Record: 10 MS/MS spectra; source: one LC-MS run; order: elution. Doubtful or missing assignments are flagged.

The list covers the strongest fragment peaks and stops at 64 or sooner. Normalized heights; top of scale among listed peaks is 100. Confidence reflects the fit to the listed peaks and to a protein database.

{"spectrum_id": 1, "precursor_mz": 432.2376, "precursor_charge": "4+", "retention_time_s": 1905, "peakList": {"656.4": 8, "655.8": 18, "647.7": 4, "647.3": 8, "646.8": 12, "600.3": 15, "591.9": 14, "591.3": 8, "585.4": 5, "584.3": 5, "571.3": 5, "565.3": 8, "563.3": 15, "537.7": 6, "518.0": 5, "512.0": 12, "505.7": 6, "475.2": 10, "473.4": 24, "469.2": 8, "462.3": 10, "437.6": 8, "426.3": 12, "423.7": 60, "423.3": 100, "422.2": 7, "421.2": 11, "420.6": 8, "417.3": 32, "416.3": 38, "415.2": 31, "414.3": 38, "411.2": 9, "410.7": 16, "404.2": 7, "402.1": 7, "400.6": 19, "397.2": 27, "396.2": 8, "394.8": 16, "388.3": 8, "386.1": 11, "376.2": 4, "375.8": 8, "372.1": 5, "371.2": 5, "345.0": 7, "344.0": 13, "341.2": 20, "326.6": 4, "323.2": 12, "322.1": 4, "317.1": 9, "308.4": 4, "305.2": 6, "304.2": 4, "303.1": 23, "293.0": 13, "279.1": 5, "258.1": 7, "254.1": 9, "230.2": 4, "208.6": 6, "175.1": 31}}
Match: [+304.2071]-RPHEVSDGQLQR
Posterior probability: 70%
Annotation:
- 416.3: y3
- 175.1: y1
- 303.1: y2
- 655.8: b9^2+
- 563.3: b7^2+
- 591.9: b8^2+
- 462.3: b5^2+

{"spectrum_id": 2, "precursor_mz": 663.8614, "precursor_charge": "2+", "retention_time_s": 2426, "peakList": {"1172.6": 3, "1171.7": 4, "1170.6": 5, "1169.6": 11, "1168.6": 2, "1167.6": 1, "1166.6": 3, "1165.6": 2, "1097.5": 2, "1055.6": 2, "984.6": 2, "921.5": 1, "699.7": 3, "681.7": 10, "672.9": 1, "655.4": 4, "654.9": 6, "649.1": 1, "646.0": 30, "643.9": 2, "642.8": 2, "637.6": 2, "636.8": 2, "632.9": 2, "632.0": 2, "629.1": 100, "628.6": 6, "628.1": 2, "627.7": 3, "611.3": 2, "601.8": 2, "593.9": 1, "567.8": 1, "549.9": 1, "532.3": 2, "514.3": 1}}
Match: unassigned

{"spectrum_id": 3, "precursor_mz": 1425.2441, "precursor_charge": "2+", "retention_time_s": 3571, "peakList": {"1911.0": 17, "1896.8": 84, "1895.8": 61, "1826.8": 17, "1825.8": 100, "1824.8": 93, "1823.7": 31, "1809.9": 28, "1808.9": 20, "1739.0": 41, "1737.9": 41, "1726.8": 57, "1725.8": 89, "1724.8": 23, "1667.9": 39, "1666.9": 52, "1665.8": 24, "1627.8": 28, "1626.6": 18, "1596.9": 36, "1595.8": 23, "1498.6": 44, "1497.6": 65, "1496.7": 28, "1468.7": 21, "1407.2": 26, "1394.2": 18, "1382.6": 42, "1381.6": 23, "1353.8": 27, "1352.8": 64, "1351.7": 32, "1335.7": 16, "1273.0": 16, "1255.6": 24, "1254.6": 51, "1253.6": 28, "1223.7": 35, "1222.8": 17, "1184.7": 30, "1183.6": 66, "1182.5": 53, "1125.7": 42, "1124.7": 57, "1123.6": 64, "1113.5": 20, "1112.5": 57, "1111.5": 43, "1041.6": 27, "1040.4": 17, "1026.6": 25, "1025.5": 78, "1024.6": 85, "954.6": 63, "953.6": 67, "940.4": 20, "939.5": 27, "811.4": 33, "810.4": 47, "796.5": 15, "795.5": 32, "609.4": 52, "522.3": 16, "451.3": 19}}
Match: unidentified

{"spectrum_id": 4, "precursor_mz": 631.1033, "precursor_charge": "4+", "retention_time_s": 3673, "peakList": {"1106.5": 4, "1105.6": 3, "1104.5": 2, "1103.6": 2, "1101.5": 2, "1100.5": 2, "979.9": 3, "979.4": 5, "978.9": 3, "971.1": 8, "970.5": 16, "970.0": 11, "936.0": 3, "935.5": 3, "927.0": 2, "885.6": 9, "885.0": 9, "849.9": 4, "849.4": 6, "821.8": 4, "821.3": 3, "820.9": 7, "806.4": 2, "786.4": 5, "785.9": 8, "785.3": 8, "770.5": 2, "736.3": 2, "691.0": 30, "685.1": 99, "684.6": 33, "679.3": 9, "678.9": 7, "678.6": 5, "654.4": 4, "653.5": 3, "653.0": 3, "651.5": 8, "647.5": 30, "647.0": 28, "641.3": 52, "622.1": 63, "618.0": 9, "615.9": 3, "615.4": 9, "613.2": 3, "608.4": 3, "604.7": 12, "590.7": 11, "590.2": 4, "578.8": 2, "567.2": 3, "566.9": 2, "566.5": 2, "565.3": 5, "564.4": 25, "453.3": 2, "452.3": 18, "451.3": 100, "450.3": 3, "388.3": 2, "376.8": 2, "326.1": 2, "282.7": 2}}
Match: unassigned

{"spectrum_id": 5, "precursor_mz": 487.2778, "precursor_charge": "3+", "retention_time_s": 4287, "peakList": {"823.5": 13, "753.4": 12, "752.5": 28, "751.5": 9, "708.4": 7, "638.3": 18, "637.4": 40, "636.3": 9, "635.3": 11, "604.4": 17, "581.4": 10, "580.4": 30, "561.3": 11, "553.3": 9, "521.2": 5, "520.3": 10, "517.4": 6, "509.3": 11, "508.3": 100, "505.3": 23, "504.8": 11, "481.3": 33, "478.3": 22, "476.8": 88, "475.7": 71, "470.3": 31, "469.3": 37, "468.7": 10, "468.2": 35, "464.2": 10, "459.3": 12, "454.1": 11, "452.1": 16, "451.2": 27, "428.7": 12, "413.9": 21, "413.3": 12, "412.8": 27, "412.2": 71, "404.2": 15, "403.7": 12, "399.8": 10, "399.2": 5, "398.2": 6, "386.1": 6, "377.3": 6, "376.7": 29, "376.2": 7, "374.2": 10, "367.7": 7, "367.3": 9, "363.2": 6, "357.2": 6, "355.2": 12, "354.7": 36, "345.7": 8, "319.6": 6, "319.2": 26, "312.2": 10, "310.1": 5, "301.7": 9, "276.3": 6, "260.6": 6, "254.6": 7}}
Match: [+304.2071]-AFDQWGK[+304.2071]
Posterior probability: 30%
Annotation:
- 508.3: y2
- 476.8: b5^2+
- 412.2: y4^2+
- 469.3: y5^2+
- 481.3: prec-18^3+
- 451.2: y1
- 505.3: b6^2+ or b2-18
- 509.3: y2 isotope
- 254.6: y2^2+
- 376.2: b1

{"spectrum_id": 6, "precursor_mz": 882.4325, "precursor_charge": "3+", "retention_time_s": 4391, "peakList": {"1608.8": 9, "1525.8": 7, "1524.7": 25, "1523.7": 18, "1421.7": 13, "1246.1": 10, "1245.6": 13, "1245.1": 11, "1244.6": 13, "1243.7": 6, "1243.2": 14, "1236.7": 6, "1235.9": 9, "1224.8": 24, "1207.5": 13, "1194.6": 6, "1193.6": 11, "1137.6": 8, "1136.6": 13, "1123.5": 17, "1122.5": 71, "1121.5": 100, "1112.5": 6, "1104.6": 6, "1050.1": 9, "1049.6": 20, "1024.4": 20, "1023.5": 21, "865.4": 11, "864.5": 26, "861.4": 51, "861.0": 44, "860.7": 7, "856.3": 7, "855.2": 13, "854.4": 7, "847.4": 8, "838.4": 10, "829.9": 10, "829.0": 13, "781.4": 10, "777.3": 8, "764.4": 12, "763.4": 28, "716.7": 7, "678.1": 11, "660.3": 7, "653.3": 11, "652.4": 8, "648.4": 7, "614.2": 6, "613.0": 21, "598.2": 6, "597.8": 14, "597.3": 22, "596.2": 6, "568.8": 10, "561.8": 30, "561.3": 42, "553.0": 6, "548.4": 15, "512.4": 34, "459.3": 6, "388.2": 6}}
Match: unknown

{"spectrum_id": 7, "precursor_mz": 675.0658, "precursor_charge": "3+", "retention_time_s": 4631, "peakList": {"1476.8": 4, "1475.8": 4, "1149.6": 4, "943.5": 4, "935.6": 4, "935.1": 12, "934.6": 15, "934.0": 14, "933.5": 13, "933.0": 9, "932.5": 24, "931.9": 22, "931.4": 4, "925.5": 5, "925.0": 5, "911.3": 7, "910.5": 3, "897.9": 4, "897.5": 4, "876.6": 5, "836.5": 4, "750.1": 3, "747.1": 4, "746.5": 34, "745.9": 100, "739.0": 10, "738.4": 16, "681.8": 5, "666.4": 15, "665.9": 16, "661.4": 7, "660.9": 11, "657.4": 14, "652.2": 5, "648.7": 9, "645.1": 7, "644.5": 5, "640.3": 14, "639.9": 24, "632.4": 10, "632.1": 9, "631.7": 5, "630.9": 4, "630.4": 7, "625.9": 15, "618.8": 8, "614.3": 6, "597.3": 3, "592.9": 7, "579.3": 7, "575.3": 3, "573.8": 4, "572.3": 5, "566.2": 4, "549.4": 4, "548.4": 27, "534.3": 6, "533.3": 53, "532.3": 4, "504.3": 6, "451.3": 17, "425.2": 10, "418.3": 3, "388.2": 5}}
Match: [+304.2071]-LDPDRFSQVIPK[+304.2071]
Posterior probability: 95%
Order not shown by the fragments: R5-Q8
Annotation:
- 745.9: y10^2+
- 533.3: b2
- 548.4: y2
- 639.9: y8^2+
- 451.3: y1
- 738.4: b10^2+
- 632.4: b8^2+
- 661.4: y3
- 630.4: b3
- 534.3: b2 isotope
- 644.5: y3-17
- 1476.8: b10 isotope
- 1475.8: b10
- 549.4: y2 isotope
- 418.3: b1

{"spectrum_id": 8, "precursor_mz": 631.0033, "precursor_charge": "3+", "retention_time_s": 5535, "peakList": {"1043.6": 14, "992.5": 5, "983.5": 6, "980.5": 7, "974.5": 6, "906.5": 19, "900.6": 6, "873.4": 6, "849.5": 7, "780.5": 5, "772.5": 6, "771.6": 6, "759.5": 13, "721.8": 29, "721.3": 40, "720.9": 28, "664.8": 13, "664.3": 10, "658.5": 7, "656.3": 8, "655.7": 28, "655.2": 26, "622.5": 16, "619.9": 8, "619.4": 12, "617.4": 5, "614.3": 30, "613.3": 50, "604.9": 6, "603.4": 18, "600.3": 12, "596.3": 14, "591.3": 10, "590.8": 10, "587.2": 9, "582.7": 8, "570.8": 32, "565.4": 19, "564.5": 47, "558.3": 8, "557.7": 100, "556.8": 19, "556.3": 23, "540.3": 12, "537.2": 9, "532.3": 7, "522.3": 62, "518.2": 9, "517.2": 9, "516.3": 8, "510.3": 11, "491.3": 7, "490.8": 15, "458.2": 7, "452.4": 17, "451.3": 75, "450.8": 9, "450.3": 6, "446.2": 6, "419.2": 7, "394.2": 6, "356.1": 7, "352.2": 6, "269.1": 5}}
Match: [+304.2071]-EGWTAMMSELK[+304.2071]
Posterior probability: 95%
Order not shown by the fragments: E1-G2, W3-T4, S8-E9
Annotation:
- 557.7: y7^2+
- 451.3: y1
- 564.5: y2
- 721.3: b10^2+
- 655.2: b9-18^2+
- 556.3: b7^2+
- 565.4: y2 isotope
- 452.4: y1 isotope
- 490.8: b6^2+
- 664.3: b9^2+
- 590.8: b8-18^2+
- 491.3: b2
- 980.5: b6
- 849.5: b5
- 780.5: y4

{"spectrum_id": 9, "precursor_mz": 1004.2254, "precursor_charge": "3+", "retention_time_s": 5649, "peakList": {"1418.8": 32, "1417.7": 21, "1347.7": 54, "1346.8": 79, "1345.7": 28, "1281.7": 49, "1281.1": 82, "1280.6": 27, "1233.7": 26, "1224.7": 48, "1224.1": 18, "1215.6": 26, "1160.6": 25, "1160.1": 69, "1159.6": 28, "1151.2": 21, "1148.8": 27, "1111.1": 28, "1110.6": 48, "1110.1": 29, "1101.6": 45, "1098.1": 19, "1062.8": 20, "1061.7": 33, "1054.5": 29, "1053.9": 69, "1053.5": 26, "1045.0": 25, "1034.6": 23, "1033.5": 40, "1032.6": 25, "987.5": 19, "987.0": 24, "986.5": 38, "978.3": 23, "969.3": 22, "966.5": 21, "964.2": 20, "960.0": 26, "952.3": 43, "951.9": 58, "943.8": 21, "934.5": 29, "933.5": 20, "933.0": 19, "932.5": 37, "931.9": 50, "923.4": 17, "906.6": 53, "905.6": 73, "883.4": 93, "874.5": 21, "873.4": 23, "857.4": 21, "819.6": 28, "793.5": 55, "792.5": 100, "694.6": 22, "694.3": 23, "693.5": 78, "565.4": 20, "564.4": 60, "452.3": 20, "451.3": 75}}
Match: none found

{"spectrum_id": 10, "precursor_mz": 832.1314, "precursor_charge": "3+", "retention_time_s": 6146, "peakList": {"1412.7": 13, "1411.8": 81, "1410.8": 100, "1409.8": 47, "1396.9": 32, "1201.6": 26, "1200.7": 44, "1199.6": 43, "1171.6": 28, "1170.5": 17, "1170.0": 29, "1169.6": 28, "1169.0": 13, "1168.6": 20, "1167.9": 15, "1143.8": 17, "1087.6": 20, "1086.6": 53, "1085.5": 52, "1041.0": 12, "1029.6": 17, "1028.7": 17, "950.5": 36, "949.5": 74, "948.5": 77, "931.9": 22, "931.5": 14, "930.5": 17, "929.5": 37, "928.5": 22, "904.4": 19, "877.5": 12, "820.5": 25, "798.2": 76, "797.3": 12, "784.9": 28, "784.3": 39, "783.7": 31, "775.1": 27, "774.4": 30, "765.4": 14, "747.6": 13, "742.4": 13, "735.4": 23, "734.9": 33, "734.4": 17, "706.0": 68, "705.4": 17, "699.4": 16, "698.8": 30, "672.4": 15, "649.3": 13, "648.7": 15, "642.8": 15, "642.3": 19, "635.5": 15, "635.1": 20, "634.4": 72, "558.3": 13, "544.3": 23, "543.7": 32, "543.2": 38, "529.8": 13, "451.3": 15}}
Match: [+304.2071]-TVEWQHPIGDVVSALAAAGLR
Posterior probability: 90%
Order not shown by the fragments: T1-E3, P7-I8, G9-D10, V12-S13, A14-L15, A16-R21
Annotation:
- 948.5: b5
- 634.4: b3
- 1085.5: b6
- 1409.8: y15
- 1199.6: y13
- 784.3: b11^2+
- 543.2: b6^2+
- 734.9: b10^2+
- 774.4: y16^2+
- 775.1: b11-18^2+
- 820.5: b4
- 928.5: y10
- 705.4: y15^2+
- 742.4: y8
- 558.3: y6

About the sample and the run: Sample: Streptomyces formicae. Sample details: material: whole-cell biomass; medium: SFM agar; time: 5 days growth. The proteins underwent trypsin digestion. Acquired on Orbitrap Eclipse with CID. Fragment m/z values are accurate only to about 0.5.